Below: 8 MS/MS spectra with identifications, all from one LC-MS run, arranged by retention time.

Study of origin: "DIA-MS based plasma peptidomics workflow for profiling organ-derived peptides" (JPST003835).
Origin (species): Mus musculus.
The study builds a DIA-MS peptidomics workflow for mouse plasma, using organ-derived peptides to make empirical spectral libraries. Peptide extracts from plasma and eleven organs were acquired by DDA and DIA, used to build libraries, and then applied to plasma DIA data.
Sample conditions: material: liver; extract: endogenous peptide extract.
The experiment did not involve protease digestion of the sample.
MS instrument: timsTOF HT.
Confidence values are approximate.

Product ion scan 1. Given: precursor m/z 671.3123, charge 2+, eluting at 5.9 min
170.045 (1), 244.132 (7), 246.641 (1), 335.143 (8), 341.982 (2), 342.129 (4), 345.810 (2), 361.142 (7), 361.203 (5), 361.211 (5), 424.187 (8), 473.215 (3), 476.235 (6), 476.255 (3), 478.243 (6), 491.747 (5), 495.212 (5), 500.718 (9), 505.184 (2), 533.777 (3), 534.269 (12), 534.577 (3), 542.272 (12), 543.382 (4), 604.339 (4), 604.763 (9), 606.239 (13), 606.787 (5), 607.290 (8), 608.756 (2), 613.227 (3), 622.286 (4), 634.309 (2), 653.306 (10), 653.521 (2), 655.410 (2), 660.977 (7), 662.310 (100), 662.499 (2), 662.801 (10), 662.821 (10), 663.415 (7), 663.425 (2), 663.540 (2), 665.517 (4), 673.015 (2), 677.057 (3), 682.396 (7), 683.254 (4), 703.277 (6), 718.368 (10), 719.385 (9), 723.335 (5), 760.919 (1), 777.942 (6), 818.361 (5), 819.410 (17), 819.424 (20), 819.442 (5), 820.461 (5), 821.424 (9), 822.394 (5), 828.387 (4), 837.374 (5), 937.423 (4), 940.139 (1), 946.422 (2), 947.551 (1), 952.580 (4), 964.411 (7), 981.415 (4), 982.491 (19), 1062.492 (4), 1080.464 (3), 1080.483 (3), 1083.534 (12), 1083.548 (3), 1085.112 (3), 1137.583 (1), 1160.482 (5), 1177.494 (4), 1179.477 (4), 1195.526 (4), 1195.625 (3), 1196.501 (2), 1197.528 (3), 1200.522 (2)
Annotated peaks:
* 244.132 = y2-H2O
* 342.129 = b3-H2O
* 361.211 = y3
* 476.235 = y4
* 491.747 = y8 2+
* 495.212 = ETYT internal
* 505.184 = b4-H2O
* 542.272 = y9 2+
* 604.339 = y5
* 606.239 = b5-H2O
* 606.787 = y10 2+
* 662.310 = parent-H2O 2+
* 662.801 = parent-NH3 2+
* 718.368 = y6
* 819.424 = y7
* 981.415 = b8
* 982.491 = y8
* 1062.492 = b9-H2O
* 1080.483 = b9
* 1083.534 = y9
* 1177.494 = b10-H2O
* 1195.526 = b10
Sequences that fit:
* EETYTNKDVDK - 99%
Chemical formula: C56H88N14O24; Calculated mass: 1340.6096 Da; Matched intensity: 46%; From protein: Hydroxymethylglutaryl-CoA synthase, mitochondrial (Hmgcs2, P54869); Order not shown by the fragments: none

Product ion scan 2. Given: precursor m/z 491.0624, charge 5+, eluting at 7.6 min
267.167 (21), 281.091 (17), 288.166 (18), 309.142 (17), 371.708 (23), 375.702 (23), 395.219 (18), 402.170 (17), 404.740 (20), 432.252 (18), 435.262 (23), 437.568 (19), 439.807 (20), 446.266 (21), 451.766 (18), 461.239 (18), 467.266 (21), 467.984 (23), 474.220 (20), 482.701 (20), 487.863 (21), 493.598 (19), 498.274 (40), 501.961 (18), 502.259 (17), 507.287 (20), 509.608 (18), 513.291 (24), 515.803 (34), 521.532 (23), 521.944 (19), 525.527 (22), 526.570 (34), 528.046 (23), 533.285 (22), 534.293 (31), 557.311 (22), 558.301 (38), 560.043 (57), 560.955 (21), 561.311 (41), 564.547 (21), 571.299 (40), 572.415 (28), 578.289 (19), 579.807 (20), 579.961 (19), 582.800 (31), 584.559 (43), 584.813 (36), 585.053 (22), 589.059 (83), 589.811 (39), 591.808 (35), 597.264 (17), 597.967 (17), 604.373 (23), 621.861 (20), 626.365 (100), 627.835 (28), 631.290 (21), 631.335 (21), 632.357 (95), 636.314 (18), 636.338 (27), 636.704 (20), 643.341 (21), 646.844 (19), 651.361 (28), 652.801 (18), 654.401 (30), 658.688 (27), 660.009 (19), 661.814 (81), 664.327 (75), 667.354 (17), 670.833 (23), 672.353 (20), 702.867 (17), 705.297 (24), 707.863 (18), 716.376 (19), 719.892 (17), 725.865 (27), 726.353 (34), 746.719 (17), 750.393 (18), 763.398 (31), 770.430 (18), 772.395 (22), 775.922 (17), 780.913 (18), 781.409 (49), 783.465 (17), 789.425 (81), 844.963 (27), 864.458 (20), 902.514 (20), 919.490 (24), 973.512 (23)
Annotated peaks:
* 395.219 = y6 2+
* 451.766 = y7 2+
* 498.274 = y4
* 502.259 = b9-NH3 2+
* 507.287 = y8-NH3 2+
* 515.803 = y8 2+
* 534.293 = EKIY internal
* 561.311 = b5
* 582.800 = b11 2+
* 626.365 = y5
* 632.357 = b6
* 707.863 = y12-NH3 2+
* 716.376 = y12 2+
* 763.398 = b7
* 772.395 = y6-NH3
* 780.913 = y13 2+
* 789.425 = y6
* 844.963 = y14 2+
* 902.514 = y7
Sequences that fit:
* VARYAAMKEGSQEKIYKKHDV - 99%
Chemical formula: C108H175N31O32S; Calculated mass: 2450.2740 Da; Matched intensity: 25%; From protein: Corrinoid adenosyltransferase MMAB (Mmab, Q9D273); Order not shown by the fragments: V1-A5, G10-S11, Q12-E13, K18-V21

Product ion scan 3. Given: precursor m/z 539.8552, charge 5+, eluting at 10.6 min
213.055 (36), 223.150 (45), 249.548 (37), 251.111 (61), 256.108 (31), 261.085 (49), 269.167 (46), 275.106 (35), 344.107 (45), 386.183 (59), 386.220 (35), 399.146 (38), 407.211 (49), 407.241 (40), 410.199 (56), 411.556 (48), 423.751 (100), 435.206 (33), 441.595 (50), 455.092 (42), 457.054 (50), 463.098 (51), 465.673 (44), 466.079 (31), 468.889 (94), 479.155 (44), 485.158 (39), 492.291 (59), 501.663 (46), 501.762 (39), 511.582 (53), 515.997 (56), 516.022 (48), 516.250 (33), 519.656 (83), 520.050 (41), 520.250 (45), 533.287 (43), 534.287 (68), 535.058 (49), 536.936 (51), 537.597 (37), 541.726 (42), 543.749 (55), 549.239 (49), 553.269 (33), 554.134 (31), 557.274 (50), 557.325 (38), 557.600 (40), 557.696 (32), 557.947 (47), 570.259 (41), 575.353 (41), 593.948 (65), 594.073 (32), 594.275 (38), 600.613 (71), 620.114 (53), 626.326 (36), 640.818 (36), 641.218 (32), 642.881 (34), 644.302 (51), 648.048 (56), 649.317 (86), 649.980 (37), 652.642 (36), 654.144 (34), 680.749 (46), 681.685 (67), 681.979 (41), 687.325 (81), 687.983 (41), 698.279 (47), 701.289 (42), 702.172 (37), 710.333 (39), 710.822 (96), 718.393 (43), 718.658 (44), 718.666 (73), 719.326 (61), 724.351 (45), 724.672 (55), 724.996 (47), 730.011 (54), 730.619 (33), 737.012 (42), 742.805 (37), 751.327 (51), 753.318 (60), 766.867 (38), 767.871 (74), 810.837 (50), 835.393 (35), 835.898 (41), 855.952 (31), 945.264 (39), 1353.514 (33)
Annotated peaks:
* 423.751 = y6 2+
* 511.582 = y12 3+
* 557.274 = y13 3+
* 644.302 = y10-NH3 2+
* 687.325 = y16 3+
* 710.333 = y11 2+
* 730.011 = y17 3+
* 751.327 = b6
* 766.867 = y12 2+
* 810.837 = b13 2+
* 835.393 = y13 2+
* 835.898 = y13 2+ 13C
Sequences that fit:
* TKDYQDFQHLDNDNDHHQLRR - 90%
Chemical formula: C113H167N39O39; Calculated mass: 2694.2283 Da; Matched intensity: 14%; From protein: Asialoglycoprotein receptor 1 (Asgr1, P34927); Order not shown by the fragments: T1-Y4, F7-Q8, D11-D13, N14-D15, H16-R21

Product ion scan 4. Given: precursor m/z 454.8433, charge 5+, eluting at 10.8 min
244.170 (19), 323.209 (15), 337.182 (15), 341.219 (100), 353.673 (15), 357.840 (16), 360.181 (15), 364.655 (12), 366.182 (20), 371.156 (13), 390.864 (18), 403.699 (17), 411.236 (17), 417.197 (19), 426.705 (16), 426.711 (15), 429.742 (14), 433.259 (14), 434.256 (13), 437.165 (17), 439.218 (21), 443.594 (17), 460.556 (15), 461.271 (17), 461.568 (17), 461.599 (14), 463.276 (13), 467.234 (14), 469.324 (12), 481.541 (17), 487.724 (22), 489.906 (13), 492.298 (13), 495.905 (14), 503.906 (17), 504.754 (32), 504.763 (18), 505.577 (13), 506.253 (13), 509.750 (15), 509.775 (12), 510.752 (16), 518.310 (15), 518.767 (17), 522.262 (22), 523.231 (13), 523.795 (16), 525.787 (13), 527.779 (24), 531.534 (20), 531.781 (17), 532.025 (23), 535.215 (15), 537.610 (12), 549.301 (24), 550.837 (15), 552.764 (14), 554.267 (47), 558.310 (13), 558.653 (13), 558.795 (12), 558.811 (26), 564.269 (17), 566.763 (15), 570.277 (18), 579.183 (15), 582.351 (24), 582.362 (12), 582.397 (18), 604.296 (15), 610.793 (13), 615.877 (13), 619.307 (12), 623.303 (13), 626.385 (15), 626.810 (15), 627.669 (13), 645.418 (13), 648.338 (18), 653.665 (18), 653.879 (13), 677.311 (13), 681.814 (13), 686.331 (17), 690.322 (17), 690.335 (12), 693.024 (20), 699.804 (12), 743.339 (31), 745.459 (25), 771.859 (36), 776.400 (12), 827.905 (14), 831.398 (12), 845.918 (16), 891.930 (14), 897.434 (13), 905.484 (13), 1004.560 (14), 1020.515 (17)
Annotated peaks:
* 244.170 = y2
* 323.209 = y3-H2O
* 341.219 = y3
* 360.181 = b6 2+
* 509.775 = y9 2+
* 549.301 = y10-H2O 2+
* 558.310 = y10 2+
* 582.397 = y5
* 626.810 = b11 2+
* 745.459 = y6
Sequences that fit:
* FGTQREGNHKPGTDYLKPPK - 90%
Chemical formula: C101H156N30O30; Calculated mass: 2269.1604 Da; Matched intensity: 15%; From protein: Arginase-1 (Arg1, Q61176); Order not shown by the fragments: F1-E6, G7-K10, G12-D14, L16-K17, P19-K20

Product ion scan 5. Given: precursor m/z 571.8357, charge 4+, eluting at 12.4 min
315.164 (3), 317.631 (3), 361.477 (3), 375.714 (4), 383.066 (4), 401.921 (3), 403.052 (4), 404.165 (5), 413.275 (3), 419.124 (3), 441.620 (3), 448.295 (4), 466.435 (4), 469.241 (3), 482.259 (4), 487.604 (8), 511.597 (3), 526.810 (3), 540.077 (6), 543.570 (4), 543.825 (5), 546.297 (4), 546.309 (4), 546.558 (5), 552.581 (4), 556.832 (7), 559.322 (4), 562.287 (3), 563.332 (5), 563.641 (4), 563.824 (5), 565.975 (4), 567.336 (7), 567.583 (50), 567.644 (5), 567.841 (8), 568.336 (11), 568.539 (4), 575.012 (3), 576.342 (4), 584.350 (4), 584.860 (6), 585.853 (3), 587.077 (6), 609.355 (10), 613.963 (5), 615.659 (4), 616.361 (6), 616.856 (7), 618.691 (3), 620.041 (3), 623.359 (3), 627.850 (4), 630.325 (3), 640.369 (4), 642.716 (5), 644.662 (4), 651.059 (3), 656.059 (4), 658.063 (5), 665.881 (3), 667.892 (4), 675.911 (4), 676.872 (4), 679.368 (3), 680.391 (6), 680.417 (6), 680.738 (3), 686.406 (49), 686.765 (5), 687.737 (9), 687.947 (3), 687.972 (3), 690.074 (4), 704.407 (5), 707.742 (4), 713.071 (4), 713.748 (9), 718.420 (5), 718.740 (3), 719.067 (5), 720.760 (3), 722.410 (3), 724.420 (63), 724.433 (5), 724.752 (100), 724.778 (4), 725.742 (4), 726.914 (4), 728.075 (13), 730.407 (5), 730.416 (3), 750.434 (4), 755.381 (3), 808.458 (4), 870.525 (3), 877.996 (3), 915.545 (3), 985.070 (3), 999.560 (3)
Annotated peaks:
* 315.164 = b3
* 413.275 = b7 2+
* 543.570 = y18 4+
* 543.825 = y18 4+ 13C
* 559.322 = b9 2+
* 567.336 = parent-H2O 4+
* 567.583 = parent-NH3 4+
* 584.350 = b5
* 616.361 = y6-NH3
* 627.850 = b10 2+
* 656.059 = b16 3+
* 665.881 = y11 2+
* 680.417 = b6-NH3
* 686.406 = y17 3+
* 724.420 = y18 3+
* 724.752 = y18 3+ 13C
* 730.407 = y12 2+
Sequences that fit:
* INSLRLKEYHRLQSKVTAK - 98%
Chemical formula: C101H174N32O28; Calculated mass: 2283.3175 Da; Matched intensity: 46%; From protein: Argininosuccinate synthase (Ass1, P16460); Order not shown by the fragments: L4-R5, L6-K7, R11-V16, T17-K19

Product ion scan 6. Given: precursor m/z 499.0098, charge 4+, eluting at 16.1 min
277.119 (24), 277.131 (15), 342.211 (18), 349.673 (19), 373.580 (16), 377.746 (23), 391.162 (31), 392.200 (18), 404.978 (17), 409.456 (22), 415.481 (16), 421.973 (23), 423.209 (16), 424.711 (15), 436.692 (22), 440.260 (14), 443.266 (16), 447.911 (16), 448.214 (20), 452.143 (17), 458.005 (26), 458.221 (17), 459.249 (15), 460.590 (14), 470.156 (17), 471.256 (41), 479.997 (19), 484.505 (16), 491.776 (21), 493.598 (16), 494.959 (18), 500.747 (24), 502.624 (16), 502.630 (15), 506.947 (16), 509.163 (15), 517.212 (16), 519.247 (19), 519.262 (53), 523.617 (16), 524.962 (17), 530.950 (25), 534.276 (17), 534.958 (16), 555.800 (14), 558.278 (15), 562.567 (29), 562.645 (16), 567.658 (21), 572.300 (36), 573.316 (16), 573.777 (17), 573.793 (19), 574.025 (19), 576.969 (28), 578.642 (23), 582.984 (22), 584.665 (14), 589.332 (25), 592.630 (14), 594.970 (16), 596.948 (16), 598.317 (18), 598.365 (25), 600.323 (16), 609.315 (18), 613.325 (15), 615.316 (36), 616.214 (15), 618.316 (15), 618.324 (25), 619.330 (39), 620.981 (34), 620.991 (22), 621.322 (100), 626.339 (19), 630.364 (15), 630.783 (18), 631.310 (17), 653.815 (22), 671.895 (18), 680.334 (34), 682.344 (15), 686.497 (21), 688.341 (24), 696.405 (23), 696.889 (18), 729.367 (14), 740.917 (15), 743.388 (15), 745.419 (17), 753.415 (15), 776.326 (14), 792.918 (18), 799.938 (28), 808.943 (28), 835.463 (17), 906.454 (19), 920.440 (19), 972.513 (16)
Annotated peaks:
* 277.119 = b2
* 349.673 = b6-NH3 2+
* 391.162 = b3
* 519.262 = b4
* 534.958 = y13 3+
* 600.323 = b5-H2O
* 618.324 = b5
* 620.991 = b15 3+
* 631.310 = y10-NH3 2+
* 688.341 = y11 2+
* 729.367 = y12-NH3 2+
* 792.918 = y13-H2O 2+
* 799.938 = b13-H2O 2+
* 808.943 = b13 2+
* 972.513 = b8
Sequences that fit:
* FENKVPEKQKLFQEDN - 90%
Chemical formula: C89H137N23O29; Calculated mass: 1991.9953 Da; Matched intensity: 17%; From protein: Cytochrome c oxidase subunit 7A2, mitochondrial (Cox7a2, P48771); Order not shown by the fragments: F1-E2, P6-K8, Q9-Q13, E14-D15

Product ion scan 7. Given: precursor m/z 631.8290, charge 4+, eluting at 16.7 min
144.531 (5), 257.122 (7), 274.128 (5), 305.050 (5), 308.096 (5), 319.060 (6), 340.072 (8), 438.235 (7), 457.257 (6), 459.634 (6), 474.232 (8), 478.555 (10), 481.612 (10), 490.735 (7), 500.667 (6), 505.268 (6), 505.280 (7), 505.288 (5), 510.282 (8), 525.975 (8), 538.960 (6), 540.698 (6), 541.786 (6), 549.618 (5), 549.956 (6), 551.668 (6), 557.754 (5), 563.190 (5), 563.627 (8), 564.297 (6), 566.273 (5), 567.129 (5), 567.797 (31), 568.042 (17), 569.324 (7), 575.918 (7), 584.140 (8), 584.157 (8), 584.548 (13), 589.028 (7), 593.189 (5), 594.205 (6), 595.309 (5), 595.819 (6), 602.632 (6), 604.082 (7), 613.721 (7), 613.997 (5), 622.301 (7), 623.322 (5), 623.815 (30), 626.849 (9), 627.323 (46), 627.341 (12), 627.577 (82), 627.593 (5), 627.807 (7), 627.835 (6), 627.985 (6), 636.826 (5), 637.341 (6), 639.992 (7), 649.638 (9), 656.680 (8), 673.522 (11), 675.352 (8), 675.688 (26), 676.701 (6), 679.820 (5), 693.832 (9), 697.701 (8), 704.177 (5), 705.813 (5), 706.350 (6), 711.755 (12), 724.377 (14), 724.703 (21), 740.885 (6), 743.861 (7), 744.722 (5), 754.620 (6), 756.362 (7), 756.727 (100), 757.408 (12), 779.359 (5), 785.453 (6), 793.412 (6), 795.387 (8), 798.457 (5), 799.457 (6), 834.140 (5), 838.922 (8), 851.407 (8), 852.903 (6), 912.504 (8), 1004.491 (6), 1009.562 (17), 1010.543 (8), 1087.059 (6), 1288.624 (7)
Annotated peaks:
* 257.122 = b2
* 505.280 = y9 2+
* 567.797 = y22 4+
* 569.324 = y10 2+
* 626.849 = y11 2+
* 627.323 = parent-H2O 4+
* 627.577 = parent-NH3 4+
* 627.807 = b13-H2O 2+
* 637.341 = y18 3+
* 675.352 = y20 3+
* 724.377 = y21 3+
* 756.727 = y22 3+
* 798.457 = y6
* 912.504 = y8
* 1009.562 = y9
Sequences that fit:
* QQPFGGARASGTNDKPGGPHYILR - 90%
Chemical formula: C110H170N36O33; Calculated mass: 2523.2731 Da; Matched intensity: 36%; From protein: Delta-1-pyrroline-5-carboxylate dehydrogenase, mitochondrial (Aldh4a1, Q8CHT0); Order not shown by the fragments: A7-N13, P19-R24

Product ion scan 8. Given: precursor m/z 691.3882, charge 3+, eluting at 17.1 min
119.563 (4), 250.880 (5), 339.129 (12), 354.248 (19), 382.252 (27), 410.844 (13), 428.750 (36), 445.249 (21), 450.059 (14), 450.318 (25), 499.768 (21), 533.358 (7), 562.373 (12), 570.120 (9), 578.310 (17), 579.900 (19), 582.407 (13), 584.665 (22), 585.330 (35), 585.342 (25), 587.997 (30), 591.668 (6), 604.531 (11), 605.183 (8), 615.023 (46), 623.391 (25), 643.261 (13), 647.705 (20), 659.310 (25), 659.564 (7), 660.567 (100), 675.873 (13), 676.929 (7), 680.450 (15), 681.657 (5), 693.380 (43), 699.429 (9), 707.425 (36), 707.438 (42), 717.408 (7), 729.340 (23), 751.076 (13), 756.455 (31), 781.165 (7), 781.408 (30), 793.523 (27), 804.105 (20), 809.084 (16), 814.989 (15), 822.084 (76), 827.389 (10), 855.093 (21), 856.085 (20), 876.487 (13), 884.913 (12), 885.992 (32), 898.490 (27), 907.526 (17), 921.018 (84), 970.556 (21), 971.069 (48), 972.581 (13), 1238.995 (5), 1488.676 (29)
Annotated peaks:
* 354.248 = b3
* 562.373 = b5-NH3
* 623.391 = b11 2+
* 659.310 = y7
* 680.450 = b6
* 707.438 = b13 2+
* 827.389 = y9
* 876.487 = b17-H2O 2+
* 921.018 = b18 2+
* 970.556 = b19 2+
Sequences that fit:
* PKKKPTPIQLNPAPDGSAVN - 90%
Chemical formula: C92H154N26O28; Calculated mass: 2071.1426 Da; Matched intensity: 19%; From protein: Dual specificity mitogen-activated protein kinase kinase 1 (Map2k1, P31938); Order not shown by the fragments: P1-K3, K4-T6, P7-N11, P12-A13, P14-A18